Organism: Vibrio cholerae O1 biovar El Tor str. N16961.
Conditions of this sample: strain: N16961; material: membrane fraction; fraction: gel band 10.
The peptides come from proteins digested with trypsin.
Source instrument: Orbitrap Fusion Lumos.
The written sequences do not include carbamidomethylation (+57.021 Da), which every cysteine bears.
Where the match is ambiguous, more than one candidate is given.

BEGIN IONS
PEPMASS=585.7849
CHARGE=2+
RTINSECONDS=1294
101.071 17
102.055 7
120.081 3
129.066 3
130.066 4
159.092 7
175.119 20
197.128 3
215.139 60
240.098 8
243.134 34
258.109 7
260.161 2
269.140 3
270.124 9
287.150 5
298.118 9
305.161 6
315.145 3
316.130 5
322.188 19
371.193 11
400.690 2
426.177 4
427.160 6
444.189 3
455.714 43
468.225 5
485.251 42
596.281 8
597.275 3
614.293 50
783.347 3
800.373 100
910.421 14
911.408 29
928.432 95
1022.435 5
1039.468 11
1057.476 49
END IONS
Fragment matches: 101.071: immonium Q, 102.055: immonium E, 120.081: immonium F, 159.092: immonium W, 175.119: y1, 215.139: a2, 240.098: internal EQ-H2O, 243.134: b2, 258.109: internal EQ, 287.150: internal QW-CO, 298.118: internal WE-H2O, 305.161: y2-NH3, 315.145: internal QW, 316.130: internal WE, 322.188: y2, 371.193: b3, 400.690: y5++, 426.177: internal EQW-H2O, 444.189: internal EQW, 455.714: y6-H2O++, 468.225: y3-NH3, 485.251: y3, 596.281: y4-H2O, 614.293: y4, 783.347: y5-NH3, 800.373: y5, 910.421: y6-H2O, 911.408: y6-NH3, 928.432: y6, 1039.468: y7-H2O, 1057.476: y7
Hits:
#1 IEQWEYFR (99%)
PTMs: none; Theoretical neutral mass: 1169.5506 Da; Precursor mass error: +4.0 ppm; Bond coverage: 7 of 7; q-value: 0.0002; From protein: Hemolysin (VC_A0594, B1B1N2); Species: Vibrio cholerae